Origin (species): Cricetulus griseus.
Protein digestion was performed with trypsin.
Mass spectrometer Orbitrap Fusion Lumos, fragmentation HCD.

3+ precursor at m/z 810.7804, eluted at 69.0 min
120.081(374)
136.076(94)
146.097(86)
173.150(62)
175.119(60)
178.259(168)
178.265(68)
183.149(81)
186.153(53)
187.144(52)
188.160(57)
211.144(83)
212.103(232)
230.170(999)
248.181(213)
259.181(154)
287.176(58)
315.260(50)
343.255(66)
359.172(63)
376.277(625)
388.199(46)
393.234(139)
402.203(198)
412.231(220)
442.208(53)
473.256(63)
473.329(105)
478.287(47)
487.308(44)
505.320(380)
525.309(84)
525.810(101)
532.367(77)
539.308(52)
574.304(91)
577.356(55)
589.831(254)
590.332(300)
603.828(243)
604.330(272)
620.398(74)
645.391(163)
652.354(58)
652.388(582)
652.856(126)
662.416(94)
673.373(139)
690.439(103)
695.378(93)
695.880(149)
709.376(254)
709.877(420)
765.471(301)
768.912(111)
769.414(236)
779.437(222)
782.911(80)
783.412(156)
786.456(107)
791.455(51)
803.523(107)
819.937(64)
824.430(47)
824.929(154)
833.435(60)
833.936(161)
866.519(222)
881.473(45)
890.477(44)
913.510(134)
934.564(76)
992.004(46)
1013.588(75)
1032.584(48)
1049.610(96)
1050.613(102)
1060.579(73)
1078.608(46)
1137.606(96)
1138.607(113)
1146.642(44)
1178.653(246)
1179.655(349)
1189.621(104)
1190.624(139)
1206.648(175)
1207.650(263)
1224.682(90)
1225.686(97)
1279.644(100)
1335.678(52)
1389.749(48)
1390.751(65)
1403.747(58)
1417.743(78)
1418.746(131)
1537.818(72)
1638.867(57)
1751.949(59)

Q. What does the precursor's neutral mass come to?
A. Applying (m/z − 1.00728) × 3 yields 2429.319 Da.

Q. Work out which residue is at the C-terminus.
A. Lysine, symbol K.

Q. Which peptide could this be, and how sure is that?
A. [TMT6plex]-YIRPGGGFEPNFTLFEK[TMT6plex] 99%

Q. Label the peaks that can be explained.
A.
- 230.170: tag ion
- 376.277: y1
- 652.388: y3
- 709.877: b11^2 iso1
- 505.320: y2
- 120.081: Imm-F
- 1179.655: a9 iso1
- 765.471: y4
- 604.330: y8-17^2
- 1207.650: y8-17
- 709.376: b11^2
- 1178.653: a9
- 603.828: b9^2
- 212.103: PGG internal
- 866.519: y5
- 1206.648: b9
- 645.391: b3-17
- 393.234: b1
- 1190.624: b9-17 iso1
- 913.510: b7-17
- 1418.746: b11 iso1
- 1189.621: b9-17
- 1225.686: y8 iso1
- 662.416: b3
- 136.076: Imm-Y
- 1224.682: y8
- 782.911: b12^2
- 1417.743: b11
- 1013.588: y6
- 1060.579: b8-17
- 1390.751: a11 iso1
- 359.172: PNF internal
- 833.435: b13^2
- 652.354: b10^2
- 539.308: b8^2
- 1389.749: a11
- 824.430: b13-18^2
- 487.308: y2-18

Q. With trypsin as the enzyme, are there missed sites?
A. Zero.

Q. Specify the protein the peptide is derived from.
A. Glutathione peroxidase (Gpx1, A0A9J7CH67), residues 96 to 112; it is shared, with other genes numbering 2.